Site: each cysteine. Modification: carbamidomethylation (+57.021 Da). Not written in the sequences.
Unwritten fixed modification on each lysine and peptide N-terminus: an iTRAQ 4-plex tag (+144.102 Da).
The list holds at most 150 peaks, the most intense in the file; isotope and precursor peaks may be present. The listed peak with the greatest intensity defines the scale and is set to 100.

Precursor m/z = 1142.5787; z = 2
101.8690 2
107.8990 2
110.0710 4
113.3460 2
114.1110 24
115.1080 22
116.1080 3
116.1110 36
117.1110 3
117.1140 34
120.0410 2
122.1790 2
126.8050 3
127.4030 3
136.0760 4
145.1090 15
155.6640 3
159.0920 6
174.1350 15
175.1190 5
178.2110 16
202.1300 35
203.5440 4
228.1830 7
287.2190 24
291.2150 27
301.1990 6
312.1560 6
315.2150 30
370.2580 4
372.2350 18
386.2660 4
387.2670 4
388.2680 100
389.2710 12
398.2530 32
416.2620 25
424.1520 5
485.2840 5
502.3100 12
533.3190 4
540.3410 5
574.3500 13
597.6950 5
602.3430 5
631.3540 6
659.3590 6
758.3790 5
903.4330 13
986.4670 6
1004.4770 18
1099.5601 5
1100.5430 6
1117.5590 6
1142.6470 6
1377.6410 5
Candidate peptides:
1. GITWGEDTLMEYLENPK (prob. 99%)
Mods: only the fixed ones
Formula: C97[13C]6H158N22[15N]2O32S
Backbone bonds with an ion: 13 of 16
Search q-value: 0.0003
Taxon: Mus musculus
Measured neutral mass: 2283.143 Da
Explained peaks: y1 = 291.2150, y2 = 388.2680, y3 = 502.3100, y4 = 631.3540, b1 = 202.1300, b2 = 315.2150, b3 = 416.2620, b4 = 602.3430, b5 = 659.3590, b7 = 903.4330, b8 = 1004.4770, b9 = 1117.5590, b11 = 1377.6410, y2-H2O = 370.2580, y3-NH3 = 485.2840, b3-H2O = 398.2530, b8-H2O = 986.4670, b9-H2O = 1099.5601, a1 = 174.1350, a2 = 287.2190, a4 = 574.3500, internal-MEY = 424.1520, imm Y = 136.0760, imm W = 159.0920, tag ion = 145.1090, tag reporter = 114.1110, tag reporter = 115.1080, tag reporter = 116.1080, tag reporter = 116.1110, tag reporter = 117.1110, tag reporter = 117.1140, y2 iso1 = 389.2710

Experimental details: Biological source: Mus musculus. Recorded for this sample: material: sperm; itraq mix: Cmtm4 knockout and wild type. Enzyme used for proteolysis: trypsin. What were the spectra measured on? Q Exactive.